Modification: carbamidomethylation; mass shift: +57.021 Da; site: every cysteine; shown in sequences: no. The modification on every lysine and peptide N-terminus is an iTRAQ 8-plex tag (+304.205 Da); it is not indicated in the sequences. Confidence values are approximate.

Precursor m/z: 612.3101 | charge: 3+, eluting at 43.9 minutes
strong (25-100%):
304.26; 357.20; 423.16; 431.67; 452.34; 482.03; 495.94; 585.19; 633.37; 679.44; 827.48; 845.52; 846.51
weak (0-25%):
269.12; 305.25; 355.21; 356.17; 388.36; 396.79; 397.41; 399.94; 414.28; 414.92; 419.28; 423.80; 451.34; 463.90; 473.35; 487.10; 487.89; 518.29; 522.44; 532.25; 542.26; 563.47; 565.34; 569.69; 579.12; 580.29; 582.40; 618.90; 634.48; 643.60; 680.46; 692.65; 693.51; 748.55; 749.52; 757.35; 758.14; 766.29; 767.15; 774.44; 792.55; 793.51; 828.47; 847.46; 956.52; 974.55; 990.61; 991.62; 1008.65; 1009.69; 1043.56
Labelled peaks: y2 +ER = 304.26, y3 +D = 419.28, y4 +I = 532.25, y5 +T = 633.37, y6 +D = 748.55, y7 +P = 845.52, y7^2 = 423.16, y8 +E = 974.55, y9 +S(-18.01) = 1043.56, y9^2 = 522.44, y10^2 +L = 579.12, y12^2 +IN = 692.65, b1 +M(+15.99) = 452.34, b2 +I = 565.34, b3 +N = 679.44, b4 +L = 792.55, b6 +S(-18.01)E = 990.61, b6^2 = 495.94, b9-18^2 = 643.60, y5 M+1 = 634.48, b3 M+1 = 680.46, y6 M+1 = 749.52, b4 M+1 = 793.51, y7 M+1 = 846.51
Suggested sequence: M(+15.99)INLS(-18.01)EPDTIDER 85%; M(+15.99)INLSE(-18.01)PDTIDER 5%
Same sequence; the site is what is uncertain.
Modified residues: oxidation on M1 and dehydration on S5
Elemental formula: C70[13C]7H127N20[15N]O28S
Error: -0.0 ppm
Intensity explained: 51%
Bonds covered: 11 of 12
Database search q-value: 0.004
Residues whose order the peaks leave open: E12-R13

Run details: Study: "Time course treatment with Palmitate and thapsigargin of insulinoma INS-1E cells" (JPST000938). Material from Rattus rattus was analysed. Sample conditions: material: INS-1E insulinoma cells; strain: INS-1E. The digesting enzyme was trypsin. Setup: LTQ Orbitrap Velos, CID. Expect fragment mass errors of up to 0.5 m/z.